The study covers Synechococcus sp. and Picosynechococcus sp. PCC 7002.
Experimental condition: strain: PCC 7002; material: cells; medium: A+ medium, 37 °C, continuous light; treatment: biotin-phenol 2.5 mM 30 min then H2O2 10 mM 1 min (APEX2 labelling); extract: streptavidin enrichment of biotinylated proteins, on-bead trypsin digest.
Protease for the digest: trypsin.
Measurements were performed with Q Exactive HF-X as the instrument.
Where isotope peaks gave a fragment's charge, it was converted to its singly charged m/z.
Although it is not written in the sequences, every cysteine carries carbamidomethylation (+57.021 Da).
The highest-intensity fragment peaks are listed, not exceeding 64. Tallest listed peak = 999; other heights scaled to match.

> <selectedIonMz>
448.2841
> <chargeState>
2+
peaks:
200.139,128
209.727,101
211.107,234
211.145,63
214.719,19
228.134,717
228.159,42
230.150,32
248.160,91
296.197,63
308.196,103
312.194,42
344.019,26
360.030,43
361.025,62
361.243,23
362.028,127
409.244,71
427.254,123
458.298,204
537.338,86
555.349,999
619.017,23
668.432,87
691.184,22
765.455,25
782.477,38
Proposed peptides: {"LNIPPLTK": "99%"}
Molecular formula: C42H74N10O11; Calculated monoisotopic mass: 894.5539 Da; Precursor mass error: -0.2 ppm; Bond coverage: 6 of 7; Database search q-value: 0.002
Peak labels: 200.139 = a2; 211.107 = b2-NH3; 211.145 = int. IP; 228.134 = b2; 230.150 = y2-H2O; 248.160 = y2; 308.196 = int. IPP; 312.194 = int. PLT; 361.243 = y3; 409.244 = int. PPLT; 458.298 = y4; 537.338 = y5-H2O; 555.349 = y5; 668.432 = y6; 765.455 = y7-NH3; 782.477 = y7